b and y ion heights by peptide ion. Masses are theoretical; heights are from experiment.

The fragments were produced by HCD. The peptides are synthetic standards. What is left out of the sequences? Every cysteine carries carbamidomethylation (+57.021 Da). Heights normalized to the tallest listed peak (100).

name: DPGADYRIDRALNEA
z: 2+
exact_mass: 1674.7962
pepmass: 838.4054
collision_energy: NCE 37
peak_list:
- [213.0870, 2, "b2"]
- [270.1085, 4, "b3"]
- [333.1405, 1, "y3"]
- [341.1456, 7, "b4"]
- [529.2911, 2, "y9^2"]
- [610.8228, 57, "y10^2"]
- [668.3362, 2, "y11^2"]
- [672.3387, 2, "b12^2"]
- [673.3628, 11, "y6"]
- [732.3655, 3, "y13^2"]
- [780.8919, 100, "y14^2"]
- [788.3897, 3, "y7"]
- [888.4210, 7, "b8"]
- [901.4738, 5, "y8"]

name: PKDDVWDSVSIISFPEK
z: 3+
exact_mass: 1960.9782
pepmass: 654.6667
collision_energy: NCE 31
peak_list:
- [147.1128, 15, "y1"]
- [187.1077, 12, "y3^2"]
- [226.1550, 10, "b2"]
- [276.1554, 4, "y2"]
- [341.1819, 2, "b3"]
- [360.7000, 4, "y6^2"]
- [371.1819, 2, "b6^2"]
- [373.2082, 100, "y3"]
- [428.6954, 11, "b7^2"]
- [456.2089, 6, "b4"]
- [472.2114, 27, "b8^2"]
- [520.2766, 32, "y4"]
- [521.7457, 5, "b9^2"]
- [555.2773, 15, "b5"]
- [565.2617, 9, "b10^2"]
- [607.3086, 59, "y5"]
- [720.3926, 74, "y6"]
- [741.3566, 8, "b6"]
- [833.4767, 24, "y7"]
- [856.3835, 10, "b7"]
- [920.5088, 57, "y8"]
- [943.4156, 27, "b8"]
- [1019.5771, 6, "y9"]
- [1042.4840, 8, "b9"]
- [1106.6093, 3, "y10"]
- [1129.5160, 9, "b10"]
- [1221.6361, 2, "y11"]
- [1242.6001, 3, "b11"]

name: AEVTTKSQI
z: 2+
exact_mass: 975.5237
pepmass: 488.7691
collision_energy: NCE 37
peak_list:
- [132.1019, 7, "y1"]
- [201.0870, 100, "b2"]
- [260.1605, 3, "y2"]
- [300.1554, 4, "b3"]
- [347.1925, 6, "y3"]
- [401.2031, 2, "b4"]
- [475.2875, 19, "y4"]
- [576.3351, 19, "y5"]
- [677.3828, 23, "y6"]
- [717.3777, 2, "b7"]
- [776.4512, 8, "y7"]

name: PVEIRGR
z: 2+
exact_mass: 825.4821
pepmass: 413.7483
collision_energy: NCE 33
peak_list:
- [175.1190, 52, "y1"]
- [197.1284, 66, "b2"]
- [232.1404, 28, "y2"]
- [251.1664, 100, "y4^2"]
- [315.6877, 17, "y5^2"]
- [326.1711, 28, "b3"]
- [365.2219, 41, "y6^2"]
- [388.2415, 7, "y3"]
- [501.3256, 24, "y4"]
- [630.3682, 55, "y5"]
- [652.3777, 10, "b6"]
- [729.4366, 45, "y6"]

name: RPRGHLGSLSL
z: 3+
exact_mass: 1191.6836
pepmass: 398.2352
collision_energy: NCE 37
peak_list:
- [110.0706, 46, "Imm-H"]
- [132.1019, 84, "y1"]
- [219.1339, 35, "y2"]
- [254.1611, 3, "b2"]
- [302.6750, 27, "b5^2"]
- [359.2170, 15, "b6^2"]
- [387.7277, 55, "b7^2"]
- [431.2437, 100, "b8^2"]
- [467.2837, 3, "b4"]
- [487.7858, 14, "b9^2"]
- [531.3018, 7, "b10^2"]
- [604.3427, 4, "b5"]
- [774.4482, 6, "b7"]
- [861.4802, 3, "b8"]

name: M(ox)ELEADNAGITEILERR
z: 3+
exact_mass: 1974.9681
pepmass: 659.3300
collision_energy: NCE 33
peak_list:
- [166.1137, 6, "y2^2"]
- [175.1190, 13, "y1"]
- [277.0853, 34, "b2"]
- [331.2201, 11, "y2"]
- [343.7190, 1, "y5^2"]
- [390.1693, 26, "b3"]
- [458.7642, 2, "y7^2"]
- [515.3062, 2, "y8^2"]
- [519.2119, 2, "b4"]
- [543.8170, 8, "y9^2"]
- [579.3355, 9, "y10^2"]
- [636.3569, 66, "y11^2"]
- [686.4308, 4, "y5"]
- [693.8704, 31, "y12^2"]
- [729.3890, 77, "y13^2"]
- [793.9103, 100, "y14^2"]
- [850.4523, 83, "y15^2"]
- [914.9736, 14, "y16^2"]
- [916.5211, 5, "y7"]

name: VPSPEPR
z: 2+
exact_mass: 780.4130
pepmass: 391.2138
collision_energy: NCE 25
peak_list:
- [175.1190, 1, "y1"]
- [197.1284, 10, "b2"]
- [249.6372, 17, "y4^2"]
- [272.1717, 8, "y2"]
- [293.1532, 6, "y5^2"]
- [341.6796, 100, "y6^2"]
- [401.2143, 3, "y3"]
- [498.2671, 54, "y4"]
- [585.2991, 44, "y5"]
- [682.3519, 20, "y6"]

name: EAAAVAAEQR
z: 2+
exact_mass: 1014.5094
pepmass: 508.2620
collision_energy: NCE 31
peak_list:
- [175.1190, 10, "y1"]
- [201.0870, 16, "b2"]
- [272.1241, 17, "b3"]
- [303.1775, 14, "y2"]
- [337.1850, 3, "y6^2"]
- [343.1612, 15, "b4"]
- [432.2201, 9, "y3"]
- [442.2296, 4, "b5"]
- [503.2572, 36, "y4"]
- [513.2667, 1, "b6"]
- [574.2944, 100, "y5"]
- [673.3628, 45, "y6"]
- [744.3999, 25, "y7"]
- [815.4370, 22, "y8"]
- [886.4741, 1, "y9"]

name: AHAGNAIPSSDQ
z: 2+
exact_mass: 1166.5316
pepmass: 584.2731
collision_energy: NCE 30
peak_list:
- [147.0764, 24, "y1"]
- [209.1033, 6, "b2"]
- [262.1034, 13, "y2"]
- [280.1404, 5, "b3"]
- [337.1619, 2, "b4"]
- [349.1354, 8, "y3"]
- [410.2090, 1, "b9^2"]
- [436.1674, 5, "y4"]
- [451.2048, 5, "b5"]
- [522.2419, 38, "b6"]
- [533.2202, 100, "y5"]
- [635.3260, 82, "b7"]
- [646.3043, 2, "y6"]
- [732.3787, 1, "b8"]
- [819.4108, 2, "b9"]
- [906.4428, 2, "b10"]
- [1021.4697, 4, "b11"]

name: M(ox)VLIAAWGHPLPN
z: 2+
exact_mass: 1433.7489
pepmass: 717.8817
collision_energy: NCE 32
peak_list:
- [133.0608, 2, "y1"]
- [230.1135, 48, "y2"]
- [247.1111, 66, "b2"]
- [343.1976, 2, "y3"]
- [360.1952, 100, "b3"]
- [440.2504, 15, "y4"]
- [473.2792, 7, "b4"]
- [544.3163, 3, "b5"]
- [577.3093, 5, "y5"]
- [615.3535, 2, "b6"]
- [634.3307, 10, "y6"]
- [820.4100, 8, "y7"]
- [891.4471, 11, "y8"]
- [962.4843, 25, "y9"]
- [995.5131, 1, "b9"]
- [1075.5684, 17, "y10"]
- [1188.6523, 14, "y11"]
- [1205.6499, 2, "b11"]

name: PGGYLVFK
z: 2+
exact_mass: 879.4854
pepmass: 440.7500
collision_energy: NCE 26
peak_list:
- [147.1128, 22, "y1"]
- [155.0815, 12, "b2"]
- [212.1030, 5, "b3"]
- [294.1812, 35, "y2"]
- [375.1663, 14, "b4"]
- [393.2496, 10, "y3"]
- [488.2504, 29, "b5"]
- [506.3337, 5, "y4"]
- [587.3188, 21, "b6"]
- [669.3970, 3, "y5"]
- [726.4185, 22, "y6"]
- [734.3872, 3, "b7"]
- [783.4399, 100, "y7"]